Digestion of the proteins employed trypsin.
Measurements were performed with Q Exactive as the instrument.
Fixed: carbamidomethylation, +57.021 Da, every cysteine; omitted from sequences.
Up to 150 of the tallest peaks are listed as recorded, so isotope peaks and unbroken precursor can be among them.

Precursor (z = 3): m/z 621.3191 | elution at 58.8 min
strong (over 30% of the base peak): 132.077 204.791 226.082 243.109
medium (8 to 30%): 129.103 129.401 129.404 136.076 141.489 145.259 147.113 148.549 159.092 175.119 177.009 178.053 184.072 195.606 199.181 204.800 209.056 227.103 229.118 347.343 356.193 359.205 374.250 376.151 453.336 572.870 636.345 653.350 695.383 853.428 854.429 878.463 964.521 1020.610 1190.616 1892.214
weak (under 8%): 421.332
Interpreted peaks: {"175.119": "y1", "374.250": "y3", "636.345": "y5", "964.521": "y8", "1190.616": "y10", "243.109": "b2", "356.193": "b3", "226.082": "b2-NH3"}
Candidates:
- NQLTTNPENTIFDAKR, probability 90%
Modified residues: none
Formula: C79H128N24O28
Theoretical neutral mass: 1860.9330 Da
Explained intensity: 26%
Bond coverage: 7 of 15
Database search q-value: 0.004